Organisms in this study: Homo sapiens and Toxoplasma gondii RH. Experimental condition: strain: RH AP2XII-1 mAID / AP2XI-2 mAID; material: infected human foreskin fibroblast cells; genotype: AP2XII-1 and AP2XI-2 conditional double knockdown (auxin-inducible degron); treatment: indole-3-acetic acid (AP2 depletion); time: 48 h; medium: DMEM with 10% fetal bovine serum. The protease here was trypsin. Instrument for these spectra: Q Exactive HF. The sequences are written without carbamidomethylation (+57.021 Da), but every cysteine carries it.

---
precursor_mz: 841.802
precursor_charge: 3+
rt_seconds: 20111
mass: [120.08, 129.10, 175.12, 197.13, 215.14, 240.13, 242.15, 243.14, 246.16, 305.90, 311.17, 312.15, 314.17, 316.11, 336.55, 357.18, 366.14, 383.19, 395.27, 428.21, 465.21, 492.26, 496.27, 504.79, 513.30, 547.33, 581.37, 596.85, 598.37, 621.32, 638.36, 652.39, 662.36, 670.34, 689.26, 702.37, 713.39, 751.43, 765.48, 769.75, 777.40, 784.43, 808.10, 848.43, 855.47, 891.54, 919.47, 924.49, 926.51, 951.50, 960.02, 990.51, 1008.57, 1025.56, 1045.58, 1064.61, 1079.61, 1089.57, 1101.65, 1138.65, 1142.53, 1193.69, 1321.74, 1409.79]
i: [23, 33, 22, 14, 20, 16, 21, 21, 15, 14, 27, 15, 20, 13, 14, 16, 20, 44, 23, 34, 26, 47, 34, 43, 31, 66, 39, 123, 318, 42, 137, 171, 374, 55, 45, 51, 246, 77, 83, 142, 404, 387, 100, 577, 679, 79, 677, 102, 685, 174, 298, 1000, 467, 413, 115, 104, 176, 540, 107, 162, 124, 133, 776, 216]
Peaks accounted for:
y1: 175.12
y2: 246.16
y4: 492.26
y6: 662.36
y7: 777.40
y8: 848.43
y9: 919.47
y10: 990.51
y11: 1089.57
b2: 243.14
b5: 581.37
b6: 652.39
b7: 765.48
b9: 1008.57
b9^2: 504.79
b11^2: 596.85
b12: 1321.74
b19^2: 960.02
y6-CH4SO: 598.37
y7-CH4SO: 713.39
y8-CH4SO: 784.43
y9-CH4SO: 855.47
y10-CH4SO: 926.51
y12-CH4SO: 1138.65
b9-NH3^2: 496.27
b19-NH3^2: 951.50
a2: 215.14
int VAA: 242.15
int ALE: 314.17
int LEN: 357.18
int PIAL: 395.27
int ALEN: 428.21
Proposed peptide: IEKPIALENIAEIVAAADGIM(ox)VAR
ID confidence: 99%
Mods: oxidation on M21 | Chemical formula: C111H191N29O35S | Monoisotopic mass: 2522.3778 Da | Share of listed intensity explained: 77% | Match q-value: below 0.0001 | From protein: pyruvate kinase (BN1205_105190, B6KVA2) | Position in protein: 625-648 | Neutral mass: 2522.384 Da | Order not fixed by the main ion series: I1-E2, K3-I5, E8-N9, I10-A11, M21-V22